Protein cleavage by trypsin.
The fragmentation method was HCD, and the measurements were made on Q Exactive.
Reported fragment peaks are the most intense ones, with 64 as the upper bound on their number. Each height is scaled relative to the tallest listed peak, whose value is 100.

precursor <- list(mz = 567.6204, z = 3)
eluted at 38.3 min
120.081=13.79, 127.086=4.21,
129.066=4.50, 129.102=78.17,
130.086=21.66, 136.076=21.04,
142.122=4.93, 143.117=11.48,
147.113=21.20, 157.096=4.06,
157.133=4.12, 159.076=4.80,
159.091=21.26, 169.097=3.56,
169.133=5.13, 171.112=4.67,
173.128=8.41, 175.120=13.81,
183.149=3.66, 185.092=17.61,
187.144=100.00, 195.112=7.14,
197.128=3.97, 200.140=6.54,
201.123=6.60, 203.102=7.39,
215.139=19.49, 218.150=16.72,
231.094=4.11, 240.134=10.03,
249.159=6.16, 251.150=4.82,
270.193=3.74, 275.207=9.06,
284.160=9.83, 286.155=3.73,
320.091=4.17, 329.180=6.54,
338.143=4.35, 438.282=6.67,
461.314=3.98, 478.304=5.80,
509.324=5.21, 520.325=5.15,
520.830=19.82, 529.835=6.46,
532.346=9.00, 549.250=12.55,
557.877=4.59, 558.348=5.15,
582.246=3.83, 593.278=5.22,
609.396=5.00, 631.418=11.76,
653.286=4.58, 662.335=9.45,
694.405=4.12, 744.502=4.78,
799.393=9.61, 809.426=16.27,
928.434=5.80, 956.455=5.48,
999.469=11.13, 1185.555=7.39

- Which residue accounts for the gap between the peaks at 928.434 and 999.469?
  The spacing of 71.035 matches alanine (A), whose residue mass is 71.037.

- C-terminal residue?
  Lysine [K].

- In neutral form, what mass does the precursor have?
  With 1.00728 as the proton mass, (m/z − 1.00728) × 3 = 1699.839 Da.

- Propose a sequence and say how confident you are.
  TLTTVWAEHLSDEAK, secure, 99%

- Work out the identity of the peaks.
    129.102 y1-H2O
  130.086 y1-NH3
  147.113 y1
  159.091 imm W
  185.092 internal TT-H2O
  187.144 a2
  197.128 b2-H2O
  200.140 y2-H2O
  201.123 y2-NH3
  203.102 internal TT
  215.139 b2
  218.150 y2
  251.150 internal HL
  286.155 internal VW
  329.180 y3-H2O
  338.143 internal AEH
  549.250 y5
  593.278 y10^2+
  662.335 y6
  799.393 y7
  928.434 y8
  999.469 y9
  1185.555 y10

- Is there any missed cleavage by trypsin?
  Missed sites: 0.

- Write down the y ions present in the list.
  y1, y2, y5, y6, y7, y8, y9 and y10.

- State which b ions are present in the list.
  b2.